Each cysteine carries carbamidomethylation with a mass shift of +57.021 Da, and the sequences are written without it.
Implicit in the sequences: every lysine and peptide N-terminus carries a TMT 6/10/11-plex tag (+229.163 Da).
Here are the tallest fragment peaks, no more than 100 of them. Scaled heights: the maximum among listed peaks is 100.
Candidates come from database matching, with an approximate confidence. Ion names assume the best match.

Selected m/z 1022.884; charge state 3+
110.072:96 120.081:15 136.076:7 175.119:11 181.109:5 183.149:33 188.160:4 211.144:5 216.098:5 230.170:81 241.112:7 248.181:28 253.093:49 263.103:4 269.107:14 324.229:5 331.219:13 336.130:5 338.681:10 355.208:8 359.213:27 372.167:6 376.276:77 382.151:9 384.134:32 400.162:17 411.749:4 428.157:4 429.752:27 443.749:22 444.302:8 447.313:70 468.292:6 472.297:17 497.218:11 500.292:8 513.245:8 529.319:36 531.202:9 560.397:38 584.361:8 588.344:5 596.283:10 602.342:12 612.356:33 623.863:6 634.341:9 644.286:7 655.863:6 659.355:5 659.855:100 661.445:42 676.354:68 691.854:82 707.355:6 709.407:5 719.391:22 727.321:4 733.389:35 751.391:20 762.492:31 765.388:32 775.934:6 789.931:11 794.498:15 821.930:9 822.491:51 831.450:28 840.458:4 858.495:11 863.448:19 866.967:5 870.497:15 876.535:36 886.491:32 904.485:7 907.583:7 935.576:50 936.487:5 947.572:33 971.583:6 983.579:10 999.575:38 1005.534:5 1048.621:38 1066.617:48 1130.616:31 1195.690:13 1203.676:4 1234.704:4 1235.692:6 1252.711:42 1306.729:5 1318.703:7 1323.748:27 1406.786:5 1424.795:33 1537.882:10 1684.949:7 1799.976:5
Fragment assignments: y1 +K = 376.276; y2 +A = 447.313; y3 +L = 560.397; y4 +T = 661.445; y5 +T = 762.492; y6 +N = 876.535; y7 +A = 947.572; y8 +T = 1048.621; y9 +F = 1195.690; y10 +G = 1252.711; y11 +A = 1323.748; y12 +T = 1424.795; y13 +L = 1537.882; y14 +F = 1684.949; y15 +D = 1799.976; b1 +E = 359.213; b2 +L = 472.297; b3 +G = 529.319; b4 +M(+15.99) = 676.354; b6 +PI = 886.491; b7 +I = 999.575; b8 +M = 1130.616; b9^2 +H = 634.341; b10^2 +D = 691.854; b11^2 +F = 765.388; b12^2 +L = 821.930; b15^2 +TAG = 936.487; y10-18 = 1234.704; y10-17 = 1235.692; y11-17 = 1306.729; y12-18 = 1406.786; b4-64 = 612.356; b5-64 = 709.407; b6-64 = 822.491; b7-64 = 935.576; b8-64 = 1066.617; b9-64 = 1203.676; b10-64 = 1318.703; b13-18^2 = 863.448; a1 = 331.219; a2 = 444.302; a6 = 858.495; a7 = 971.583; int. PI-28 = 183.149; int. PI = 211.144; int. NT = 216.098; int. MH-28 = 241.112; int. HD = 253.093; int. DF = 263.103; int. MH = 269.107; int. PII = 324.229; int. MHD = 384.134; int. HDF = 400.162; int. IMHD = 497.218; int. HDFL = 513.245; int. MHDF = 531.202; int. PIIMHD = 707.355; imm H = 110.072; imm F = 120.081; whole tag = 230.170
Candidates, best first: {"ELGM(+15.99)PIIMHDFLTAGFTANTTLAK": "99%"}
Modifications: oxidation on M4 | Chemical formula: C133[13C]8H226N30[15N]2O39S2 | Calculated mass: 3065.6335 Da | Backbone bonds with an ion: 22 of 23 | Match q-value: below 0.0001 | From protein: Ribulose bisphosphate carboxylase large chain (cbbL, Q31NB3) | Measured neutral mass: 3065.630 Da

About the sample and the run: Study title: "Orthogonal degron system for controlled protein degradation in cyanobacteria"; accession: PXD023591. organism=Synechococcus elongatus PCC 7942 = FACHB-805. The sample: strain: PCC 7942; method: TMT labelling, nanoLC-MS/MS Q Exactive HF-X, HCD DDA; mixed conditions: uninduced, 2 h induced, 4 h induced degron system (3 replicates each). Protease used: trypsin.